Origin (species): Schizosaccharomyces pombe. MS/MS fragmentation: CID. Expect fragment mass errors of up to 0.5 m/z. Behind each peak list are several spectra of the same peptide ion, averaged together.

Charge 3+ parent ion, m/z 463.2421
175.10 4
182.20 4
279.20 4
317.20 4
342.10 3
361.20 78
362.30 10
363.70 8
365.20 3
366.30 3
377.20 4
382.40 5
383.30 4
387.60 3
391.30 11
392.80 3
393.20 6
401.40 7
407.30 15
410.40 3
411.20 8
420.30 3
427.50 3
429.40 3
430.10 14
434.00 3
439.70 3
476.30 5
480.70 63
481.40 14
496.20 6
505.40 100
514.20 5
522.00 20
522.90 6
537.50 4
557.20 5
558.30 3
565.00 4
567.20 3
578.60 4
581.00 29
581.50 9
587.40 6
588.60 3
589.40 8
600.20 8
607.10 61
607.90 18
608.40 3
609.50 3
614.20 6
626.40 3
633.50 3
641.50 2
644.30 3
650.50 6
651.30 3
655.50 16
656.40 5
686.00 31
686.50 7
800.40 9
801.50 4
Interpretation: QVSIFSHLDWR
How sure: almost certain, 99%
Modified residues: none | Formula: C64H94N18O17 | Monoisotopic mass: 1386.7044 Da | Intensity explained: 57% | Cleavages seen: 8 of 10 | Species: Schizosaccharomyces pombe
Peaks accounted for:
y(1)+	175.10
y(2)+	361.20
y(2)+ iso1	362.30
y(5)++	363.70
b(7)-H2O++	391.30
y(6)++	407.30
b(4)-NH3+	411.20
y(3)+	476.30
y(7)++	480.70
b(9)-H2O++	505.40
y(9)++	581.00
y(4)+	589.40
b(10)++	607.10